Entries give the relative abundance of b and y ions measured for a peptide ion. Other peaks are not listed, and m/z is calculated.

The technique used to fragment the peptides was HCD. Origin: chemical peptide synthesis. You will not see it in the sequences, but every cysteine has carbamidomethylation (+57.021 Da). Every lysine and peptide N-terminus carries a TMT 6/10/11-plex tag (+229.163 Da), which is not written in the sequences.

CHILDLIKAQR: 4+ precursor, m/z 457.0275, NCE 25
• 175.1190;3 [y1+]
• 264.1335;18 [b2++]
• 320.6756;25 [b3++]
• 366.2399;4 [y4++]
• 374.2146;1 [y3+]
• 377.2176;8 [b4++]
• 390.2009;3 [b1+]
• 422.7820;7 [y5++]
• 433.6168;2 [y9+++]
• 434.7310;11 [b5++]
• 479.3240;20 [y6++]
• 484.6318;2 [b8+++]
• 491.2731;2 [b6++]
• 527.2598;57 [b2+]
• 536.8375;63 [y7++]
• 593.3795;100 [y8++]
• 640.3438;5 [b3+]
• 649.9215;11 [y9++]

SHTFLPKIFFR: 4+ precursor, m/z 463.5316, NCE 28
• 175.1190;2 [y1+]
• 227.6342;6 [b2++]
• 278.1581;15 [b3++]
• 317.2022;1 [b1+]
• 346.2217;7 [y6+++]
• 351.6923;17 [b4++]
• 383.9164;1 [y7+++]
• 408.2343;7 [b5++]
• 423.9288;1 [b7+++]
• 454.2611;13 [b2+]
• 469.2558;2 [y3+]
• 470.3025;4 [y5++]
• 518.8289;100 [y6++]
• 555.3088;4 [b3+]
• 575.3709;19 [y7++]
• 582.3398;1 [y4+]
• 648.9052;12 [y8++]
• 699.4290;3 [y9++]
• 702.3773;3 [b4+]
• 815.4613;1 [b5+]

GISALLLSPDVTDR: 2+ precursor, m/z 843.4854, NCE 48
• 175.1190;100 [y1+]
• 287.1917;77 [b1+]
• 290.1459;10 [y2+]
• 391.1936;9 [y3+]
• 395.1905;6 [y7++]
• 400.2757;31 [b2+]
• 487.3078;58 [b3+]
• 490.2620;52 [y4+]
• 558.3448;79 [b4+]
• 605.2889;2 [y5+]
• 671.4290;58 [b5+]
• 702.3417;6 [y6+]
• 784.5130;22 [b6+]
• 789.3737;3 [y7+]
• 897.5970;3 [b7+]
• 902.4578;2 [y8+]
• 1015.5419;1 [y9+]
• 1286.6951;1 [y12+]